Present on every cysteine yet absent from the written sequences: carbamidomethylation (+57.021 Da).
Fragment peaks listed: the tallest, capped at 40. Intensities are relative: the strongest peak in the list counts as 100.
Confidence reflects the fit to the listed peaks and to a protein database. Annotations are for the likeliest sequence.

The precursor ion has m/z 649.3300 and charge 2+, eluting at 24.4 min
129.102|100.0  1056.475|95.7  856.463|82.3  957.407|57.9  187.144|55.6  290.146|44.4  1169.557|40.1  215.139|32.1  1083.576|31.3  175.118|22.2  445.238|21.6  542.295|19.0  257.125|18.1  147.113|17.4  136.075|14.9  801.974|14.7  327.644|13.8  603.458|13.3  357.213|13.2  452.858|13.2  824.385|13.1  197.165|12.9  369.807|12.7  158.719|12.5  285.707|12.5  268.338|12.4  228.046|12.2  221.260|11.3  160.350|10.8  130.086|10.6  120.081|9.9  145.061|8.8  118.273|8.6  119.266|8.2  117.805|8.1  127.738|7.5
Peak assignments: 175.12 -> y1 | 290.15 -> y2 | 957.41 -> y7 | 1056.48 -> y8 | 1169.56 -> y9 | 120.08 -> Imm-F | 136.08 -> Imm-Y
Top candidate: KIVFNQYDDR
Match confidence: 99%
Mods: none; Calculated monoisotopic mass: 1296.6463 Da; Precursor mass error: -0.6 ppm; Share of listed intensity explained: 32%; Cleavages seen: 5 of 9; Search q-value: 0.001; Stretches of unproven order: F4-D8

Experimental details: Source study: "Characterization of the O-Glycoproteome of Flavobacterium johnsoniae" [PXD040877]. Source organism: Flavobacterium johnsoniae UW101. Recorded for this sample: strain: UW101; extract: SDS-PAGE gel bands, trypsin digest. Proteins were digested with trypsin. Acquisition instrument: Orbitrap Fusion Lumos.